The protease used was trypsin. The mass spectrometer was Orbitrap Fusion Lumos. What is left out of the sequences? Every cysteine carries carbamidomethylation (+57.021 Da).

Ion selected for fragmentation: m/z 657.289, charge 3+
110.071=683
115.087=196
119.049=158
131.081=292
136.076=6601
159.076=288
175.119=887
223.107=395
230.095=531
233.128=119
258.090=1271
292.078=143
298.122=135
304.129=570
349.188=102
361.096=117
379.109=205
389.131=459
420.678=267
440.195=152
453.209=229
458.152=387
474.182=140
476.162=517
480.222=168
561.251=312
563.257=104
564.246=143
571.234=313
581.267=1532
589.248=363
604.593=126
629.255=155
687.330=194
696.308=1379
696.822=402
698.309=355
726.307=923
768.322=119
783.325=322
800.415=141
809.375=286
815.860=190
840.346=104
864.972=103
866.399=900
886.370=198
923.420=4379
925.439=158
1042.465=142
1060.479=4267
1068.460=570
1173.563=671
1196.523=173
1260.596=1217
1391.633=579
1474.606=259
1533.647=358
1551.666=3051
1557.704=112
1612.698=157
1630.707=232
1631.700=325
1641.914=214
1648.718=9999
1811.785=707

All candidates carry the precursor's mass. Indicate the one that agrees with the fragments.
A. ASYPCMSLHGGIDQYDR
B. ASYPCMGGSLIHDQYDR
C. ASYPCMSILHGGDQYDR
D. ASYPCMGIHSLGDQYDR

Result: A, ASYPCMSLHGGIDQYDR. Series b and y, matched ions: 14 for A, 10 for B, 12 for C and 11 for D.

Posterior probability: 99%
Fragment assignments: immonium H (110.071); a2 (131.081); immonium Y (136.076); b2 (159.076); y1 (175.119); int PC-CO (230.095); int PC (258.090); int CM (292.078); b3-H2O (304.129); int CMS (379.109); int PCM (389.131); y3 (453.209); int PCMS (476.162); y4-H2O (563.257); y4-NH3 (564.246); y4 (581.267); int PCMSL (589.248); int PCMSLH (726.307); y6 (809.375); y14-H2O 2+ (815.860); y7 (866.399); y8 (923.420); y9-H2O (1042.465); y9 (1060.479); y10 (1173.563); y11 (1260.596); y12 (1391.633); y13-H2O (1533.647); y13 (1551.666); y14-H2O (1630.707); y14-NH3 (1631.700); y14 (1648.718); y15 (1811.785)